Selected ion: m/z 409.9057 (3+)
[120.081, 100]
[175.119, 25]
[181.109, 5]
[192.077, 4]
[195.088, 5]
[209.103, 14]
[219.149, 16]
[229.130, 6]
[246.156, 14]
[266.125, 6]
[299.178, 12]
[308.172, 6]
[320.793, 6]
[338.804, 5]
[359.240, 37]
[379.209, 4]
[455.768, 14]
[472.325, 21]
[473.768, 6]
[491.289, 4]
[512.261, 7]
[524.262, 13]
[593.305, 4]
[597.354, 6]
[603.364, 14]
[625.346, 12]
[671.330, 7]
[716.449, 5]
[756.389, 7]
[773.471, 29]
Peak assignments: 175.12: y1 +R, 246.16: y2 +A, 359.24: y3 +L, 472.33: y4 +I, 603.36: y5 +M, 716.45: y6 +L, 773.47: y7 +G, 455.77: y8²⁺ +H, 491.29: y9²⁺ +A, 512.26: b5, 625.35: b6 +L, 756.39: b7 +M, 219.15: a2, 597.35: a6, 181.11: internal AH-CO, 195.09: internal HG, 209.10: internal AH, 266.13: internal AHG, 308.17: internal VAH, 379.21: internal AHGL, 120.08: imm F
Assignment: FVAHGLMILAR
Est. probability: 0.99
Modifications: none; Elemental formula: C57H94N16O12S; Share of listed intensity explained: 85%; Bonds covered: 9 of 10; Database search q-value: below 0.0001; Source protein: DNA topoisomerase 3-alpha (TOP3A, Q13472); Location: 465-475; Protein's organism: Homo sapiens; Order not shown by the fragments: F1-V2

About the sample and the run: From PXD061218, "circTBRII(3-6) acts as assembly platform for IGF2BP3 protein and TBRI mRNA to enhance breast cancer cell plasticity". The sample material stems from Homo sapiens. The sample: strain: MDA-MB-231; material: cell lysate; extract: RNA pull-down with biotinylated antisense probe, on-bead tryptic digest. The digesting enzyme was trypsin. Instrument: Orbitrap Exploris 480 (fragmentation by HCD).